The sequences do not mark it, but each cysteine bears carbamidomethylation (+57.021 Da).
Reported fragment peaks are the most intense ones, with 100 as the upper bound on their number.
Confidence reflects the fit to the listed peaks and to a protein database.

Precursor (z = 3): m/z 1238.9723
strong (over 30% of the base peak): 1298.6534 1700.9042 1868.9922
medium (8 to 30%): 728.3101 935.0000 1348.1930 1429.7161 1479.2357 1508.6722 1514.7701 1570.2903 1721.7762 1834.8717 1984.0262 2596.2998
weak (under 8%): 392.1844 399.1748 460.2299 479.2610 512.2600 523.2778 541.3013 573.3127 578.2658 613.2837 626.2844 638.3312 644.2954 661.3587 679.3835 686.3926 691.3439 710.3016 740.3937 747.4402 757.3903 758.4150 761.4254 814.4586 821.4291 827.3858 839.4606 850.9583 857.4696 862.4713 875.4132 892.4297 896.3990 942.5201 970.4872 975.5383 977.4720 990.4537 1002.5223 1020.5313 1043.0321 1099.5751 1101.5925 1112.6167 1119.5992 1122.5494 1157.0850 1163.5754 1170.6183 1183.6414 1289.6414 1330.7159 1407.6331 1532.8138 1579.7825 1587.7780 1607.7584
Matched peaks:
1868.9922 y18
1298.6534 y25++
1700.9042 y16
1429.7161 y27++
1348.1930 y26++
935.0000 y18++
2596.2998 y25
1984.0262 y19
1479.2357 y28++
1514.7701 y29++
1570.2903 y30-NH3++
850.9583 y16++
747.4402 y7
1112.6167 y10
975.5383 y9
1183.6414 y11
1157.0850 y22++
1099.5751 y21++
1532.8138 y14
1289.6414 y25-H2O++
862.4713 y8
1020.5313 b10
1330.7159 y12
740.3937 b8-H2O
857.4696 b9
1002.5223 b10-H2O
1043.0321 y20++
758.4150 b8
541.3013 b6-H2O
839.4606 b9-H2O
613.2837 internal PADDLT
1119.5992 b11
1101.5925 b11-H2O
Match: GSITSIQAVYVPADDLTDPAPATTFAHLDATTVLSR
Certainty: secure
Alternative assignments: none
Formula: C164H260N42O56
Theoretical neutral mass: 3713.8788 Da
Precursor mass error: +4.4 ppm
Cleavages seen: 18 of 35
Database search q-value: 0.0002
Source protein: ATP synthase subunit beta, chloroplastic (atpB, P19366)
Observed mass: 3713.895 Da
Order not shown by the fragments: G1-Q7, P12-D14, P19-A20, P21-A22, A30-R36

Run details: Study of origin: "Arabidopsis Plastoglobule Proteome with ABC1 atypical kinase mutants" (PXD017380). Organism(s): Arabidopsis thaliana. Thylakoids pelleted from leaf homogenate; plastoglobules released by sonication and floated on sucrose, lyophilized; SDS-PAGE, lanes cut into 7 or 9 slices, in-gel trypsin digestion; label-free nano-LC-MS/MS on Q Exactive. Sample conditions: strain: Col-0; time: 2.5 weeks growth; medium: soil, 16 hour photoperiod. The sample was digested using trypsin. Spectra from Q Exactive.